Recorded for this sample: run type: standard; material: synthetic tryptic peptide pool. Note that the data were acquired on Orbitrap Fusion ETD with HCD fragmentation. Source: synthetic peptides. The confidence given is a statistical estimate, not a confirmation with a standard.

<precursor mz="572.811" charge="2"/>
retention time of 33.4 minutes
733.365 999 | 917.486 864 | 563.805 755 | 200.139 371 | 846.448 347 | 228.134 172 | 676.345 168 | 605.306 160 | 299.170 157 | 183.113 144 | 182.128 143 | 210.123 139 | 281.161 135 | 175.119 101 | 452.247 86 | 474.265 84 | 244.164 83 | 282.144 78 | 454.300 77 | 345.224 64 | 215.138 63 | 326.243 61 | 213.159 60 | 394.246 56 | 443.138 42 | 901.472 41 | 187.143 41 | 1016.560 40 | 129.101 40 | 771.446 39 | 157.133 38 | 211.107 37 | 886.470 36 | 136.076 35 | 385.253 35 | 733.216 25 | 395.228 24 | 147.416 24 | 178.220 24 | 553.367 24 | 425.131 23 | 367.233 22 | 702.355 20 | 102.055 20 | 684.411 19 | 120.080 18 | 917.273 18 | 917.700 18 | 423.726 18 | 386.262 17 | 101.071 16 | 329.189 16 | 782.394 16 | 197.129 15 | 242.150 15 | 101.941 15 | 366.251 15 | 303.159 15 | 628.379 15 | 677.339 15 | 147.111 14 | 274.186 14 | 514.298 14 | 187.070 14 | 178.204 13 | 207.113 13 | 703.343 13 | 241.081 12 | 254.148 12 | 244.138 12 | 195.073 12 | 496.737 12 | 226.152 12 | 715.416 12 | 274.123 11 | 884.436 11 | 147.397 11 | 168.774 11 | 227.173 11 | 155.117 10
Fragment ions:
  175.119 y1+ +R
  274.186 y2+ +V
  345.224 y3+ +A
  474.265 y4+ +E
  605.306 y5+ +M
  303.159 y5++
  676.345 y6+ +A
  733.365 y7+ +G
  846.448 y8+ +L
  423.726 y8++
  917.486 y9+ +A
  1016.560 y10+ +V
  228.134 b2+ +QV
  299.170 b3+ +A
  210.123 b2-H2O+
  211.107 b2-NH3+
  281.161 b3-H2O+
  282.144 b3-NH3+
  394.246 b4-H2O+
  395.228 b4-NH3+
  452.247 b5-NH3+
  782.394 b8-H2O+
  101.071 a1+
  200.139 a2+
  563.805 prec-H2O++
  242.150 internal-ALG
  102.055 immonium E
  677.339 y6+ M+1
Proposed sequence: QVALGAMEAVR 0.99
Mods: none
Theoretical neutral mass: 1143.6070 Da
Cleavages seen: 10 of 10
Observed mass: 1143.607 Da